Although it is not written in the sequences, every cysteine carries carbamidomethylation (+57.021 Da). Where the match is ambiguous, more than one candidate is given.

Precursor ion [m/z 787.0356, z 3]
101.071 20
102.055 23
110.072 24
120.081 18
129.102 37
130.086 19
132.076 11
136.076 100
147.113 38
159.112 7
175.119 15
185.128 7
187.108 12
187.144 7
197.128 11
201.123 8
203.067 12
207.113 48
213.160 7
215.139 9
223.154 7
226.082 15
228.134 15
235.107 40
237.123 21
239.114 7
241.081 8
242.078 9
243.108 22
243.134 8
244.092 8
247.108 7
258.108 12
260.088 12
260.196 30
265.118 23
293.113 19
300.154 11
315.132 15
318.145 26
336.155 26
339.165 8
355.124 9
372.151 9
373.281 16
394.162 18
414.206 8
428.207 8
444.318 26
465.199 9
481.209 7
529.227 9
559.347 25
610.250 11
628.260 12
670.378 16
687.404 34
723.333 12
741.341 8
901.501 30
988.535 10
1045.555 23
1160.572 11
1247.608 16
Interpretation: YATYELNQESDGSDVQDALLK
Posterior probability: 0.99
Other possibilities: n/a
Modified residues: none
Formula: C101H155N25O40
Precursor mass error: -0.6 ppm
Bond coverage: 15 of 20
From protein: Glutaredoxin (NCU01219, Q1K830)
Position in protein: 125-145
Species: Neurospora crassa
Measured neutral mass: 2358.085 Da
Stretches of unproven order: Y1-A2, Y4-E5, N7-E9, D14-V15
Annotated peaks:
101.071 20 Q immonium
102.055 23 E immonium
110.072 24 none
120.081 18 none
129.102 37 y_1-H2O
130.086 19 y_1-NH3
132.076 11 none
136.076 100 Y immonium
147.113 38 y_1
159.112 7 none
175.119 15 none
185.128 7 internal AL
187.108 12 none
187.144 7 y_3²⁺
197.128 11 none
201.123 8 none
203.067 12 internal SD
207.113 48 a_2
213.160 7 none
215.139 9 internal EL-CO
223.154 7 none
226.082 15 none
228.134 15 internal LN
235.107 40 b_2
237.123 21 internal TY-CO
239.114 7 none
241.081 8 none
242.078 9 internal SDG-H2O
243.108 22 internal NQ
243.134 8 internal EL
244.092 8 internal QD
247.108 7 internal TY-H2O
258.108 12 internal QE
260.088 12 internal SDG
260.196 30 y_2
265.118 23 internal TY
293.113 19 internal YE
300.154 11 internal DAL
315.132 15 internal QDA
318.145 26 b_3-H2O
336.155 26 b_3
339.165 8 none
355.124 9 none
372.151 9 internal NQE
373.281 16 y_3
394.162 18 internal TYE
414.206 8 none
428.207 8 none
444.318 26 y_4
465.199 9 internal ATYE
481.209 7 b_4-H2O
529.227 9 none
559.347 25 y_5
610.250 11 b_5-H2O
628.260 12 b_5
670.378 16 y_6-NH3
687.404 34 y_6
723.333 12 b_6-H2O
741.341 8 b_6
901.501 30 y_8
988.535 10 y_9
1045.555 23 y_10
1160.572 11 y_11
1247.608 16 y_12

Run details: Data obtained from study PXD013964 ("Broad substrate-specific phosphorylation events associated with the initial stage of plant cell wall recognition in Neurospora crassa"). Taxon: Neurospora crassa. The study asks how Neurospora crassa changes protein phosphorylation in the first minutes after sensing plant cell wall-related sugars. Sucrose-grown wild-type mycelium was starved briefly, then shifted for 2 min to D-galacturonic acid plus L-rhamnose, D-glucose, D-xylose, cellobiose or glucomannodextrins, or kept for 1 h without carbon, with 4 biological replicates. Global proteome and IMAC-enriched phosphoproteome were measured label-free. Proteolytic enzyme: trypsin. Which instrument? Q Exactive.